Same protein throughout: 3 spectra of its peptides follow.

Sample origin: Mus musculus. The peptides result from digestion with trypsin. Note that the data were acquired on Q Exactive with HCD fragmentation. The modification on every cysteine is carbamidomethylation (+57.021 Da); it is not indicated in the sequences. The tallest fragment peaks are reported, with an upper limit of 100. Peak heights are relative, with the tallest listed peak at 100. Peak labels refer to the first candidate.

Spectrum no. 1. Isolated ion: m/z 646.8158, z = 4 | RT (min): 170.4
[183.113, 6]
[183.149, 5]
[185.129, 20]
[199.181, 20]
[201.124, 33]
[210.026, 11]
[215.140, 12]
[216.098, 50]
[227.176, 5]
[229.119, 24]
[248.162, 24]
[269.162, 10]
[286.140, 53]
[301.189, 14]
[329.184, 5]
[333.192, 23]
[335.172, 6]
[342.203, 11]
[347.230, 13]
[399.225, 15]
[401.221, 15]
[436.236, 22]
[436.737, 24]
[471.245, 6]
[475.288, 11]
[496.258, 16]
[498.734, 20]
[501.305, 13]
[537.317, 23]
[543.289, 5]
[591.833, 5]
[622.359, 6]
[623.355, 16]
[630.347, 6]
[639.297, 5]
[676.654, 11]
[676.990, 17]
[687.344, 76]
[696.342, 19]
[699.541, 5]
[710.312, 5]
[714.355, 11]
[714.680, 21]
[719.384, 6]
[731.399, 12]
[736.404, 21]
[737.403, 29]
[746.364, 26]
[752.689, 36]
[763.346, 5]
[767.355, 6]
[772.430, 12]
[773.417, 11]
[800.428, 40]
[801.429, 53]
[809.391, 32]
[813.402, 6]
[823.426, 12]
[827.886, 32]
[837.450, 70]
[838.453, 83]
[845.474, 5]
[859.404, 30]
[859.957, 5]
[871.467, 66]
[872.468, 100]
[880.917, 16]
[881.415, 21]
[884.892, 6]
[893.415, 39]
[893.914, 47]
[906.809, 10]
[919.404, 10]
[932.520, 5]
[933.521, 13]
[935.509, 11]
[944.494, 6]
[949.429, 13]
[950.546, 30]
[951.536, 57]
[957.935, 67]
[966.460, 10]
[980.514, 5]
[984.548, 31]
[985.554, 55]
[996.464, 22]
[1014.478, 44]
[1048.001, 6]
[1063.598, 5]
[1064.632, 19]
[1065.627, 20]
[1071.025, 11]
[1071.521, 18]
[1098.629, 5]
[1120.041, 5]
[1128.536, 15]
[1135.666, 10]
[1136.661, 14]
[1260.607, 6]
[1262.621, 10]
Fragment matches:
mz,ion
333.19,y2
496.26,y3
696.34,y5
859.40,y6
996.46,y7
498.73,y7^2+
746.36,y12^2+
827.89,y13^2+
893.42,y14^2+
957.94,y15^2+
1014.48,y16^2+
676.65,y16^3+
1071.03,y17^2+
714.36,y17^3+
1128.54,y18^2+
752.69,y18^3+
809.39,y20^3+
216.10,b3
329.18,b4
884.89,y14-17^2+
949.43,y15-17^2+
301.19,a4
286.14,internal GLD
342.20,internal LDL
399.23,internal GLDL
471.25,internal DLLE
676.99,y16^3+ 13C
893.91,y14^2+ 13C
1071.52,y17^2+ 13C
Peptide call: SAGLDLLEMYGRNPAHYAEYWK (99%)

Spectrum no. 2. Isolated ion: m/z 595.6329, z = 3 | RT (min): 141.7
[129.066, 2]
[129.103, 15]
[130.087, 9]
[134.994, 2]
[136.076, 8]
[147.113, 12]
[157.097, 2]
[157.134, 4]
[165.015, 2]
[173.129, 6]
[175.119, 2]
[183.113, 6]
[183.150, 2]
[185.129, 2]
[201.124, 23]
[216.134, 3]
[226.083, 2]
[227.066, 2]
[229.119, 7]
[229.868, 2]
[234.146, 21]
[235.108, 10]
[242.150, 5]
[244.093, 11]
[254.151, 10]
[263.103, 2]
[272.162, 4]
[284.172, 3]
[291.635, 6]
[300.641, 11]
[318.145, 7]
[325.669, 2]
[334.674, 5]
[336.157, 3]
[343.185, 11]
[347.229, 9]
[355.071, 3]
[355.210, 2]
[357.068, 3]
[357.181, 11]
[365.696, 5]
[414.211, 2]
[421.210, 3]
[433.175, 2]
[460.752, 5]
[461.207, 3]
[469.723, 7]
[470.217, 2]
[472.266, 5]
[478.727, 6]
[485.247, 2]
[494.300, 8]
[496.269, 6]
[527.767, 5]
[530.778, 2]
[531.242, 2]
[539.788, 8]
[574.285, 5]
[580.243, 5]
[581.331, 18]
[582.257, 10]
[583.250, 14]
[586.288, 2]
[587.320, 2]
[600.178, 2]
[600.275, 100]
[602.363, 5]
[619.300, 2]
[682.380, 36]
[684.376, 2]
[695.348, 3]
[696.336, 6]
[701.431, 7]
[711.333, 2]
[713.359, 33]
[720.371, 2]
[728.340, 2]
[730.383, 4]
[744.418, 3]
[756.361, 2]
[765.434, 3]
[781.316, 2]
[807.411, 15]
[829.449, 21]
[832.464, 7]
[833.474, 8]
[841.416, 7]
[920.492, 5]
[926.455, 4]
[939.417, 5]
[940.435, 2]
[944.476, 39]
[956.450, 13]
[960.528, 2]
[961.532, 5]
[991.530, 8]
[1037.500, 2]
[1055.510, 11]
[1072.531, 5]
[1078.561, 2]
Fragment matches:
mz,ion
147.11,y1
234.15,y2
347.23,y3
494.30,y4
581.33,y5
682.38,y6
829.45,y7
944.48,y8
1072.53,y9
414.21,b3
485.25,b4
600.28,b5
300.64,b5^2+
713.36,b6
357.18,b6^2+
841.42,b7
421.21,b7^2+
956.45,b8
478.73,b8^2+
129.10,y1-18
130.09,y1-17
216.13,y2-18
926.46,y8-18
1055.51,y9-17
527.77,y9-18^2+
583.25,b5-17
291.64,b5-18^2+
695.35,b6-18
696.34,b6-17
939.42,b8-17
469.72,b8-18^2+
470.22,b8-17^2+
173.13,internal IS-28
183.11,internal IS-18
201.12,internal IS
229.12,internal DI
235.11,internal SF
242.15,internal IQ
244.09,internal QN[+0.9840]
263.10,internal N[+0.9840]F
318.15,internal FTS-18
336.16,internal FTS
Peptide call: QREADIQN[+0.9840]FTSFISK (99%)

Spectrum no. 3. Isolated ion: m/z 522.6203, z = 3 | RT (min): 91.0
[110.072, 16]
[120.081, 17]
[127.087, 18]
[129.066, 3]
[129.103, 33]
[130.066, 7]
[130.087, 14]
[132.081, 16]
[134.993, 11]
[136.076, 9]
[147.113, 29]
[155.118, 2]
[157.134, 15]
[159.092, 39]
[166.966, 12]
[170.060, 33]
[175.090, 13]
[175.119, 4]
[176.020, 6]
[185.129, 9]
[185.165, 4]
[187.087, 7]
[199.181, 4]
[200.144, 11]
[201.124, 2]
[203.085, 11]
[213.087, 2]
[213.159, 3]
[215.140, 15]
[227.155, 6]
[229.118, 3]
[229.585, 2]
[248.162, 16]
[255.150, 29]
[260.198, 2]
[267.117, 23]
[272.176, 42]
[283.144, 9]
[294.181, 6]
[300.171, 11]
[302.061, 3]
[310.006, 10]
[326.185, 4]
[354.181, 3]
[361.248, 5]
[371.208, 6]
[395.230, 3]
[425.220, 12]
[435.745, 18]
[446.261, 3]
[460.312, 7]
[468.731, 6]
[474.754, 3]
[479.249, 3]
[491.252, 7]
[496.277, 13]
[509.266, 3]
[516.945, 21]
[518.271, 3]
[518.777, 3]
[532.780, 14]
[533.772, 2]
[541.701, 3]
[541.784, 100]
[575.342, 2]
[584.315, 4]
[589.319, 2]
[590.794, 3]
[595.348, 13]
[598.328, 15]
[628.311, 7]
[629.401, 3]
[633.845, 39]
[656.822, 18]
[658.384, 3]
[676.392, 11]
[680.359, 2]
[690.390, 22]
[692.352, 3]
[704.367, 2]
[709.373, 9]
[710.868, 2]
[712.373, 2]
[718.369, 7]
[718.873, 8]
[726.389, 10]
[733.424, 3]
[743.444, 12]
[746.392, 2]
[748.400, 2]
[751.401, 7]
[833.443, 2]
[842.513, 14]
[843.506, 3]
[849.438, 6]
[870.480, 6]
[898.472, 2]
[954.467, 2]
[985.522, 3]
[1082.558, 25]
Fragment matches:
mz,ion
147.11,y1
248.16,y2
361.25,y3
733.42,y6
870.48,y7
435.75,y7^2+
985.52,y8
1082.56,y9
541.78,y9^2+
598.33,y10^2+
633.85,y11^2+
690.39,y12^2+
300.17,b2
371.21,b3
833.44,b7
129.10,y1-18
130.09,y1-17
532.78,y9-18^2+
589.32,y10-18^2+
272.18,a2
516.95,p-17^3+
157.13,internal LA-28
185.13,internal LA
213.09,internal PD
215.14,internal LT
110.07,imm(H)
159.09,imm(W)
Peptide call: WLAIPDHSRQ[+0.9840]LTK (95%)

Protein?
Enoyl-CoA delta isomerase 1, mitochondrial (Eci1, P42125).

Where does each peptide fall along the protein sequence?
SAGLDLLEMYGRNPAHYAEYWK (92-113), WLAIPDHSRQLTK (230-242), QREADIQNFTSFISK (256-270).

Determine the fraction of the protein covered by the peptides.
17% coverage, from 50 of 289 residues.